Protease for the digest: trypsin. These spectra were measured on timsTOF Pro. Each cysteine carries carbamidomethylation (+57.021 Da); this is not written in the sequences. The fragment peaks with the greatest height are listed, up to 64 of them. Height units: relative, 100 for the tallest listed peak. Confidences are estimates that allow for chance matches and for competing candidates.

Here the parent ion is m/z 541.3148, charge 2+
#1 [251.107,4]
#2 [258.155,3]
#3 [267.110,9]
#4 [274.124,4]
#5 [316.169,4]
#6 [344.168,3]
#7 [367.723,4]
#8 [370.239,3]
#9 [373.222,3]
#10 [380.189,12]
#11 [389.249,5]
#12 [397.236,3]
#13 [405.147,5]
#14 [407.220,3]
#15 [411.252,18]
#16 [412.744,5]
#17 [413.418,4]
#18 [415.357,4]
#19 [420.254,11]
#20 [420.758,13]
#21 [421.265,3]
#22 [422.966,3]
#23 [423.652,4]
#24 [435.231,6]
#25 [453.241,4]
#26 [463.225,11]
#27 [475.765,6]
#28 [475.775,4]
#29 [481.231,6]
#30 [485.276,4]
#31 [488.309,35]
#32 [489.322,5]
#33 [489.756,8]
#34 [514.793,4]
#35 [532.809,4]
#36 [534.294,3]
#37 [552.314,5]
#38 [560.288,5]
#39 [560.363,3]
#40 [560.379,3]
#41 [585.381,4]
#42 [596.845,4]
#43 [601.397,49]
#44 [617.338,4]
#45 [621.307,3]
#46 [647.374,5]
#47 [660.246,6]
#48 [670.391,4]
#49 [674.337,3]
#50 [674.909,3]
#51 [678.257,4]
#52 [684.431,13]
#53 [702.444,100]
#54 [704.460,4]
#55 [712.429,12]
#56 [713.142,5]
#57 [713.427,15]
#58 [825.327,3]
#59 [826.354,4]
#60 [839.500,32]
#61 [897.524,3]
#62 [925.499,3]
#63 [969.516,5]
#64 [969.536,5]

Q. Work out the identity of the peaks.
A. 389.249: y3; 488.309: y4; 601.397: y5; 702.444: y6; 839.500: y7; 420.254: y7^2+; 380.189: b3; 481.231: b4; 684.431: y6-H2O; 411.252: y7-H2O^2+; 475.765: y8-H2O^2+; 463.225: b4-H2O; 453.241: a4

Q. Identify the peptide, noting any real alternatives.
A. LEHTIVTLR
Probability: 99%

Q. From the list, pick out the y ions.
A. y3, y4, y5, y6 and y7.

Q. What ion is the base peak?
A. For m/z 702.444, the assignment is y6: the last 6 residues (TIVTLR), charge 1+.

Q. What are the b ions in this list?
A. b3 and b4.

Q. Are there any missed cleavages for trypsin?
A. Missed sites: 0.